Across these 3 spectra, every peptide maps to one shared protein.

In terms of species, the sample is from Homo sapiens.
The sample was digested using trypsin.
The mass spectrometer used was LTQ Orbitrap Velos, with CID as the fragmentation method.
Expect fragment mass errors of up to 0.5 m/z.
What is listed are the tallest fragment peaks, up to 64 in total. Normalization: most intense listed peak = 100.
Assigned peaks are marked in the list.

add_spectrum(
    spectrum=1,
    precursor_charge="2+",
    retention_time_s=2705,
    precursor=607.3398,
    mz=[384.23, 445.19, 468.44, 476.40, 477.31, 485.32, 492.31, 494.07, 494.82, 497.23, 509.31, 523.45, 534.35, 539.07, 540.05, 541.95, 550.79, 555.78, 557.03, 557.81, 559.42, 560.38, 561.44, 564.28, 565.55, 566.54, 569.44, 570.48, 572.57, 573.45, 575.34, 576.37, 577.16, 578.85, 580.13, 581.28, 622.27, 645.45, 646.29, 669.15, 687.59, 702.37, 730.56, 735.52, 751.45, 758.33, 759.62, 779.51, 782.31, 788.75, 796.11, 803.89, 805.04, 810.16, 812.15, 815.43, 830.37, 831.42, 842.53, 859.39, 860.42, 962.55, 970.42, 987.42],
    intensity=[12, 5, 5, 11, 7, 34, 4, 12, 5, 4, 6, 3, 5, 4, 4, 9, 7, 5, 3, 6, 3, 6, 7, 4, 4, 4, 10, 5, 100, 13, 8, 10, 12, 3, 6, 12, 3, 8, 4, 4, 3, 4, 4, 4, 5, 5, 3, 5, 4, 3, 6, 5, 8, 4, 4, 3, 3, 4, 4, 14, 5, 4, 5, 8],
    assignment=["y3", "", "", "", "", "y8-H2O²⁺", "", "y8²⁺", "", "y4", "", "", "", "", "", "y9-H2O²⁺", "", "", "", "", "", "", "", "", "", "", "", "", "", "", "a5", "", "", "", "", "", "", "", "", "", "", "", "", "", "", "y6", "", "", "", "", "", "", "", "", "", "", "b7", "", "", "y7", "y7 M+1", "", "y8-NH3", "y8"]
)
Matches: {"LLQTM(ox)NLTQK(+8)": "very strong"}

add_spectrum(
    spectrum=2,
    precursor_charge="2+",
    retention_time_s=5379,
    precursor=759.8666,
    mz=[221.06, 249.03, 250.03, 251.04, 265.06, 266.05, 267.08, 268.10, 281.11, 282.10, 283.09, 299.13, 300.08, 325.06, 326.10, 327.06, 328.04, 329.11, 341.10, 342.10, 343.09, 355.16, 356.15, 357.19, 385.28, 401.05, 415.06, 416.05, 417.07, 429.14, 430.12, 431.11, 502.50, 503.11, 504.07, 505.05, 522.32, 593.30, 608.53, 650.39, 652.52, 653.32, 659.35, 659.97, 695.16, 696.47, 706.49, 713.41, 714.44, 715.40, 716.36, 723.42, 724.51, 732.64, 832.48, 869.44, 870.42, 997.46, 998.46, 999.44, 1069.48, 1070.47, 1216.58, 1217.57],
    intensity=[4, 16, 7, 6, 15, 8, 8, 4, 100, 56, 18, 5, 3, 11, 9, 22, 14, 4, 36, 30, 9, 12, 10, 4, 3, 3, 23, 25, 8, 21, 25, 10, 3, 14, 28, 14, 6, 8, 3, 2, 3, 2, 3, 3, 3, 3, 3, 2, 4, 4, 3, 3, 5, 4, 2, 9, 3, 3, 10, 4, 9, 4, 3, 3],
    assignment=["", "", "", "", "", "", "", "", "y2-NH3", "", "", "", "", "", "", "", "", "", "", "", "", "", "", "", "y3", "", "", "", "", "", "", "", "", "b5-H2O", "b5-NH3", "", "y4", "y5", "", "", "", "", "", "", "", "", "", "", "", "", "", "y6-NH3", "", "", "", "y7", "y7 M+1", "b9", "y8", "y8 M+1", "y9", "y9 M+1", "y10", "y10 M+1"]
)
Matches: {"NSTFAEEFAHSIR(+10)": "very strong"}

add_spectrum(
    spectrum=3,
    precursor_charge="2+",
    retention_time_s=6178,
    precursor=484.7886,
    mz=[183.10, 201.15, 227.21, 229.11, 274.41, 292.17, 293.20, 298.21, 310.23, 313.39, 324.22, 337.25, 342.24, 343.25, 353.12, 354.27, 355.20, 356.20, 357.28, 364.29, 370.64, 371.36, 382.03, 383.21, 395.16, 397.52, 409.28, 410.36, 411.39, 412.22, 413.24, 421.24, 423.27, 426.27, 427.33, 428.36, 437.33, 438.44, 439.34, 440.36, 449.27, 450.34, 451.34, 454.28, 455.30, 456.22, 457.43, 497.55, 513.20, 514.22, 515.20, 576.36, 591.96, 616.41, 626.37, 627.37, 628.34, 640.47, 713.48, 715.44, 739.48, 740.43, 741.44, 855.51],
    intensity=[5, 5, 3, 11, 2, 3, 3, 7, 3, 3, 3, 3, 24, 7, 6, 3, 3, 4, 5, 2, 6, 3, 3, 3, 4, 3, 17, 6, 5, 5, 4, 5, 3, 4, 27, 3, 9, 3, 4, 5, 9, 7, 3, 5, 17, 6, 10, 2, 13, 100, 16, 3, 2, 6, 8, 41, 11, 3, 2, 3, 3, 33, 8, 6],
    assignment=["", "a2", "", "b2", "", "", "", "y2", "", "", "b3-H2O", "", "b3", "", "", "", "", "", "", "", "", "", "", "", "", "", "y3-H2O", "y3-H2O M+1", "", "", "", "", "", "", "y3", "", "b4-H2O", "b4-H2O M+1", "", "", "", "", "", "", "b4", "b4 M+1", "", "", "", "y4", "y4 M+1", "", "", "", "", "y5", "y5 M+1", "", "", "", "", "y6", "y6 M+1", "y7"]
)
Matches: {"LDLISELR(+10)": "very strong"}

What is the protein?
WASH complex subunit 4 (WASHC4, Q2M389).

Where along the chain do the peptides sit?
NSTFAEEFAHSIR (281-293), LDLISELR (587-594), LLQTMNLTQK (1102-1111).

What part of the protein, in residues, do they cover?
31/1173 residues (3%).